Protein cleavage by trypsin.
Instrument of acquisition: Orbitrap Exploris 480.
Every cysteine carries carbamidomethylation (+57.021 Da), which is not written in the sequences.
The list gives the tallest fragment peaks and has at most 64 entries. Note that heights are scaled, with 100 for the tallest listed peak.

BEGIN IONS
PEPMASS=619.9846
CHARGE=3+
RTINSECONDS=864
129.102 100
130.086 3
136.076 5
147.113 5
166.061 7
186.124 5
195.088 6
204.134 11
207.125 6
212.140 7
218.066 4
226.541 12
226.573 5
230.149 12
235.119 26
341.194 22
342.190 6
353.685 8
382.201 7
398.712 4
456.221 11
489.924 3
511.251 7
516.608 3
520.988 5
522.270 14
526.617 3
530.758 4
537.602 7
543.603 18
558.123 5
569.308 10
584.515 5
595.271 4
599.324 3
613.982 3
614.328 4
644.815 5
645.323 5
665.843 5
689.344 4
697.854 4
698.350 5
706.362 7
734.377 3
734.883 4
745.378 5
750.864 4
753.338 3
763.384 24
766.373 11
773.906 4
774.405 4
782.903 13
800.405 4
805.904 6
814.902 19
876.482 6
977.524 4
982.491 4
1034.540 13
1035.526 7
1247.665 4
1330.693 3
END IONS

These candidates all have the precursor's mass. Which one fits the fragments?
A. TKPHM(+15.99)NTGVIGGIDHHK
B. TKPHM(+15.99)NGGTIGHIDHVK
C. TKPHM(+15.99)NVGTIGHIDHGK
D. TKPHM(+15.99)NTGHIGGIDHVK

C, namely TKPHM(+15.99)NVGTIGHIDHGK. Tally of matched b and y ions: 12 for A, 6 for B, 19 for C and 6 for D.

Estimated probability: 99%
Ions assigned: 147.113 is y1; 204.134 is y2; 341.194 is y3; 456.221 is y4; 569.308 is y5; 706.362 is y6; 353.685 is y6++; 763.384 is y7; 382.201 is y7++; 876.482 is y8; 977.524 is y9; 1034.540 is y10; 1247.665 is y12; 697.854 is y13++; 766.373 is y14++; 511.251 is y14+++; 814.902 is y15++; 543.603 is y15+++; 230.149 is b2; 982.491 is b9; 645.323 is b12++; 129.102 is y1-H2O; 130.086 is y1-NH3; 186.124 is y2-H2O; 689.344 is y6-NH3; 745.378 is y7-H2O; 1330.693 is y13-CH4SO; 665.843 is y13-CH4SO++; 734.377 is y14-CH4SO++; 782.903 is y15-CH4SO++; 805.904 is y15-H2O++; 212.140 is b2-H2O; 750.864 is b14-NH3++; 613.982 is precursor-H2O+++; 698.350 is y13++ 13C; 734.883 is y14-CH4SO++ 13C